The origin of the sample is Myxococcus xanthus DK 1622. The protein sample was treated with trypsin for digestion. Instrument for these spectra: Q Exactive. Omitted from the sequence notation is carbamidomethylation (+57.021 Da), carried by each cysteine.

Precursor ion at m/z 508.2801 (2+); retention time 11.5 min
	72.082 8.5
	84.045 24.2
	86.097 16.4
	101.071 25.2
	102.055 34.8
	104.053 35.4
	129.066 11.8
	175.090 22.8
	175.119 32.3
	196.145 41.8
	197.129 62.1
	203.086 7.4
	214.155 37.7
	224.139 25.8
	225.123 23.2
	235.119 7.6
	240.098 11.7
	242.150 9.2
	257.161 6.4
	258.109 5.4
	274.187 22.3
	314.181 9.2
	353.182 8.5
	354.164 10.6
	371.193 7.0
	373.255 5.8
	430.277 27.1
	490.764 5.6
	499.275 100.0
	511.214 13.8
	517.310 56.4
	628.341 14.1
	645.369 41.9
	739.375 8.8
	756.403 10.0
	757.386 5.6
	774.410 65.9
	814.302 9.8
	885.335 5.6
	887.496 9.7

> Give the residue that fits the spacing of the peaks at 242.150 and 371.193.
The two peaks differ by 129.043; this matches glutamate (E), residue mass 129.043.

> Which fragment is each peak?
72.08 → imm(V)
84.05 → imm(E-H2O)
86.10 → imm(L/I)
101.07 → a1
102.06 → imm(E)
175.12 → y1
214.16 → a2
224.14 → b2-H2O
225.12 → b2-NH3
240.10 → int(EQ-H2O)
242.15 → b2
257.16 → y2-NH3
258.11 → int(EQ)
274.19 → y2
314.18 → y6-H2O++
353.18 → b3-H2O
354.16 → b3-NH3
371.19 → b3
373.26 → y3
430.28 → y4
499.28 → precursor-H2O++
517.31 → y5
628.34 → y6-NH3
645.37 → y6
756.40 → y7-H2O
757.39 → y7-NH3
774.41 → y7
887.50 → y8

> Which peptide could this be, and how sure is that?
  QLEQSGVVR (prob. 99%)

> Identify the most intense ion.
m/z 499.275, ion precursor-H2O++, the whole peptide after loss of water.

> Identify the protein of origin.
Outer membrane efflux protein (MXAN_4176, Q1D4S2), residues 123 to 131.